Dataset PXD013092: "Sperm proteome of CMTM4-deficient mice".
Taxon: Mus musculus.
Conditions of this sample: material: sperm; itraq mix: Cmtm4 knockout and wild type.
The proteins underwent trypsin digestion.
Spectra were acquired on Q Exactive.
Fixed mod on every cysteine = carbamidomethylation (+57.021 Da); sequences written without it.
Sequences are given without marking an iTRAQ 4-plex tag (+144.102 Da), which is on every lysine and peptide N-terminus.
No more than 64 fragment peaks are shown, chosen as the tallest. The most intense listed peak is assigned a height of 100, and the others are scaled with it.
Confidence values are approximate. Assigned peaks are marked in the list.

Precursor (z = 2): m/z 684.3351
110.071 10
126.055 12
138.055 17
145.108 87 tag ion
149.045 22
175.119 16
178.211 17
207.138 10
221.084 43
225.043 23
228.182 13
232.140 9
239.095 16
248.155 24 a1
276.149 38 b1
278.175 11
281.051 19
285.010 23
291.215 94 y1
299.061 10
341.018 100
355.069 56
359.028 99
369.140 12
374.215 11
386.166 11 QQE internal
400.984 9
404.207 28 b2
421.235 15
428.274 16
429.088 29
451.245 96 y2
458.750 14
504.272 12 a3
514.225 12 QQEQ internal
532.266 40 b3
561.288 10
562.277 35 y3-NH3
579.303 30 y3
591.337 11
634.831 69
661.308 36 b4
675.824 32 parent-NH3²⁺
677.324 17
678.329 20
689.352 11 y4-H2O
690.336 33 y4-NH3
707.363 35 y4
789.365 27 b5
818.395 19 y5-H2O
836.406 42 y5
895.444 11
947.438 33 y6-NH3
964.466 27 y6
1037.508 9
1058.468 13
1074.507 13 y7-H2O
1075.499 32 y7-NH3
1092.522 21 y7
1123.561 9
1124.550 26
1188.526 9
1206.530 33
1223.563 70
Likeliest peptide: MQQEQQCK
Confidence: 99%
Close rivals: nothing close
Elemental formula: C49[13C]6H94N16[15N]2O18S2
Theoretical neutral mass: 1366.6577 Da
Error: -1.5 ppm
Share of listed intensity explained: 48%
Backbone bonds with an ion: 7 of 7
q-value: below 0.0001
Taxon: Mus musculus